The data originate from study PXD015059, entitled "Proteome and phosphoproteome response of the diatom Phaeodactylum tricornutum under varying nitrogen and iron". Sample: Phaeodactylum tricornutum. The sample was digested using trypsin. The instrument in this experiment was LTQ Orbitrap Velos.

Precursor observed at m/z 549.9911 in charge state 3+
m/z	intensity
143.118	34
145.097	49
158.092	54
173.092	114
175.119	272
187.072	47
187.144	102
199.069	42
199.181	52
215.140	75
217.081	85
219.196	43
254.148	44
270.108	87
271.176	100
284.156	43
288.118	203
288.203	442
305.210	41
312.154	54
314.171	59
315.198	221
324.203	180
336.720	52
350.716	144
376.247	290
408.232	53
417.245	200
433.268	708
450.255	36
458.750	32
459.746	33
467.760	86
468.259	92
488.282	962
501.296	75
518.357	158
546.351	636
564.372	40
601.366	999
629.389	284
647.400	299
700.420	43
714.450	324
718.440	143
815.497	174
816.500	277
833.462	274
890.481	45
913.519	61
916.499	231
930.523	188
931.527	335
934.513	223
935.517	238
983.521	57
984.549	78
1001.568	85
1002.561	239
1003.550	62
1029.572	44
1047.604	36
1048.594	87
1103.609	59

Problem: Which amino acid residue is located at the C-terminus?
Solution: R = arginine.

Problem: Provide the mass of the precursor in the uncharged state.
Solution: In daltons, 1646.951, from (m/z − 1.00728) × 3.

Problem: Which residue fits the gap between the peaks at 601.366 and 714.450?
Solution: The gap is 113.084, which matches leucine or isoleucine (L/I), residue mass 113.084.

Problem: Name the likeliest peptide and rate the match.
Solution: (itraq8)-AGLTADTLLAELR
Estimated confidence: firm

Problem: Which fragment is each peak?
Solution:
- 145.097: internal TA-CO
- 158.092: y1-NH3
- 173.092: internal TA
- 175.119: y1
- 187.072: internal AD
- 187.144: internal LT-CO
- 199.069: internal DT-H2O
- 215.140: internal LT
- 217.081: internal DT
- 270.108: internal TAD-H2O
- 271.176: y2-NH3
- 288.118: internal TAD
- 288.203: y2
- 305.210: intact tag
- 314.171: internal LAE
- 376.247: b1
- 417.245: y3
- 433.268: b2
- 488.282: y4
- 518.357: a3
- 546.351: b3
- 601.366: y5
- 629.389: b4-H2O
- 647.400: b4
- 714.450: y6
- 718.440: b5
- 815.497: y7
- 833.462: b6
- 916.499: b7-H2O
- 930.523: y8
- 934.513: b7
- 935.517: b7 13C
- 1001.568: y9
- 1047.604: b8

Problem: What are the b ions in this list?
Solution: b1, b2, b3, b4, b5, b6, b7 and b8.